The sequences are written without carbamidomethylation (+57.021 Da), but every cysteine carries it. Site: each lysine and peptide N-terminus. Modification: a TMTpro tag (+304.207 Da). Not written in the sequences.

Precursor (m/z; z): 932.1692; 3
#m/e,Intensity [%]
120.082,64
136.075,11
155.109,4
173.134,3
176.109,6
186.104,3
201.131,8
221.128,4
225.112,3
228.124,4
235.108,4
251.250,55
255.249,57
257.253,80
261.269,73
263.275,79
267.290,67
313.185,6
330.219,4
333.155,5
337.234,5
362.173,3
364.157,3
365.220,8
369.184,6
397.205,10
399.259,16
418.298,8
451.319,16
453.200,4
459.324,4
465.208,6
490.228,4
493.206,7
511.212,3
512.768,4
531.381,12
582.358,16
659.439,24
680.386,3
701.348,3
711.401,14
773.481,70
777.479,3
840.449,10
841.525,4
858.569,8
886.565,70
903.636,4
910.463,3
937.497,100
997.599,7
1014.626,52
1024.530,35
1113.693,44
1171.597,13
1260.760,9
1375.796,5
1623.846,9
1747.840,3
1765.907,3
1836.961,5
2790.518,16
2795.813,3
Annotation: 451.319 = y1 +K; 582.358 = y2 +M; 711.401 = y3 +E; 840.449 = y4 +E; 937.497 = y5 +P; 1024.530 = y6 +S; 512.768 = y6 2+; 1171.597 = y7 +F; 418.298 = b1 +I; 531.381 = b2 +L; 659.439 = b3 +Q; 773.481 = b4 +N; 886.565 = b5 +I; 1014.626 = b6 +Q; 1113.693 = b7 +V; 1260.760 = b8 +F; 1375.796 = b9 +D; 701.348 = y9-H2O 2+; 997.599 = b6-NH3; 858.569 = a5; 235.108 = internal FS; 362.173 = internal VFD; 490.228 = internal QVFD; 120.082 = F immonium
Rank 1: ILQNIQVFDFTFSPEEMK
Conf.: 0.99
Could also be: none
Chemical formula: C117[13C]14H202N24[15N]4O36S | Mass error: -1.8 ppm | Backbone bonds with an ion: 16 of 17 | Protein match: Aldo-keto reductase family 1 member A1 (AKR1A1, O70473)

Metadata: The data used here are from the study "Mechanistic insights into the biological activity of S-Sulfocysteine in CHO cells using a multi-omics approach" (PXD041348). The sample derives from Cricetulus griseus. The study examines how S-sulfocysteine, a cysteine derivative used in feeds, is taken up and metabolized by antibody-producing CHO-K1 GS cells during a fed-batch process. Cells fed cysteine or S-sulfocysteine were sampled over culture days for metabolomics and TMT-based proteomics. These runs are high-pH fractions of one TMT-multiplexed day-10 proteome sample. Conditions of this sample: run type: fraction series; strain: CHO-K1 GS; material: cells; extract: tryptic peptides, high pH reversed-phase fraction; fraction: fraction 4. Cleavage enzyme: trypsin. Instrument | timsTOF Pro.